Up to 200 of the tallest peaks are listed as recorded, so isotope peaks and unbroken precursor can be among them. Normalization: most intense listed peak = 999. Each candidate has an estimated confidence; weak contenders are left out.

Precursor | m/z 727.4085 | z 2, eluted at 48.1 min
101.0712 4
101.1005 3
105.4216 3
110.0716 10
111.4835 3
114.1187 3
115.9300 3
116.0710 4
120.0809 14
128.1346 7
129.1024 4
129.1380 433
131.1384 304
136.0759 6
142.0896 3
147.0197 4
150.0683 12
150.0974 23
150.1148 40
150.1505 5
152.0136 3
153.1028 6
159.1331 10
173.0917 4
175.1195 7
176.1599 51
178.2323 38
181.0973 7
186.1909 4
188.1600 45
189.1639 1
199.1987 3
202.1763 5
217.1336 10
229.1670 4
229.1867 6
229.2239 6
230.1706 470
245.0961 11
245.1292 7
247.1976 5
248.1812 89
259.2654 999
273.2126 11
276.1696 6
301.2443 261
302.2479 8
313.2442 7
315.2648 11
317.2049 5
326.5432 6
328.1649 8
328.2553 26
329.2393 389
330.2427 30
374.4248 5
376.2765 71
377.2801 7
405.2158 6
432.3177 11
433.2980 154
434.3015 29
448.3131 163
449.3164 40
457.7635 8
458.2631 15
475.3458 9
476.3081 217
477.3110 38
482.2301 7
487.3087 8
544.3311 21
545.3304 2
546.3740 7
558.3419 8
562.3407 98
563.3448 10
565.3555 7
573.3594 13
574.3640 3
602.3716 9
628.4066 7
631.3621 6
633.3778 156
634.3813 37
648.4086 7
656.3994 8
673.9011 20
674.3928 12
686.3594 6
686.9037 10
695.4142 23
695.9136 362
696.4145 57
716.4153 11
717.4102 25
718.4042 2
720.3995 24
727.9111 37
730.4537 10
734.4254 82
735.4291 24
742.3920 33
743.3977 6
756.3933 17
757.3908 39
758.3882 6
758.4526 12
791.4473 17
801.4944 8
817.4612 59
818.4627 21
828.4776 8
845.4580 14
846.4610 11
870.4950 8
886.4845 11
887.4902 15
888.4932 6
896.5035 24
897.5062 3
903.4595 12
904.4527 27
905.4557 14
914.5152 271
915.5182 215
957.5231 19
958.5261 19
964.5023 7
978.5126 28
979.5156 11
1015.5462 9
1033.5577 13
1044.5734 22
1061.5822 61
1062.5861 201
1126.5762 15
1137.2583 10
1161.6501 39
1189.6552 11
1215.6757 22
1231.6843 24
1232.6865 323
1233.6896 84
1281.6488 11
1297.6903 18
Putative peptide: [+229.1629]-VFPM[+15.9949]TAEGK[+229.1629]
P(correct): 0.99
PTMs: a TMT 6/10/11-plex tag on the N-terminus, oxidation on M4 and a TMT 6/10/11-plex tag on K9
Calculated mass: 1452.8052 Da
Mass error: -1.9 ppm
Protein match: Transcription elongation factor GreA (greA, P80240)
Position in protein: 6-14
Measured neutral mass: 1452.802 Da
Order taken from the database: none
Peak assignments:
immonium F	120.0809
reporter	128.1346
reporter	129.1380
reporter	131.1384
intact tag	230.1706
a1	301.2443
a1 13C	302.2479
b1	329.2393
b1 13C	330.2427
y1	376.2765
y1 13C	377.2801
y2	433.2980
y2 13C	434.3015
a2	448.3131
a2 13C	449.3164
b2	476.3081
b2 13C	477.3110
y3-H2O	544.3311
y3-H2O 13C	545.3304
y3	562.3407
y3 13C	563.3448
b3	573.3594
b3 13C	574.3640
y4	633.3778
y4 13C	634.3813
b4-CH4SO	656.3994
precursor-CH4SO 2+	695.4142
y5-H2O	716.4153
precursor-H2O 2+	718.4042
b4	720.3995
y5	734.4254
y5 13C	735.4291
y6-CH4SO	817.4612
y6-CH4SO 13C	818.4627
b6-CH4SO	828.4776
y7-CH4SO	914.5152
y7-CH4SO 13C	915.5182
b7-CH4SO	957.5231
b7-CH4SO 13C	958.5261
y7	978.5126
y7 13C	979.5156
y8-CH4SO	1061.5822

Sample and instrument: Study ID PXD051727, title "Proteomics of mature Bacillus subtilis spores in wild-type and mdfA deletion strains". The material is from Bacillus subtilis PY79. Sample conditions: strain: PY79; material: mature spores; extract: high pH reversed-phase peptide fraction; fraction: 6. Digestion enzyme: trypsin. Measured on Orbitrap Fusion.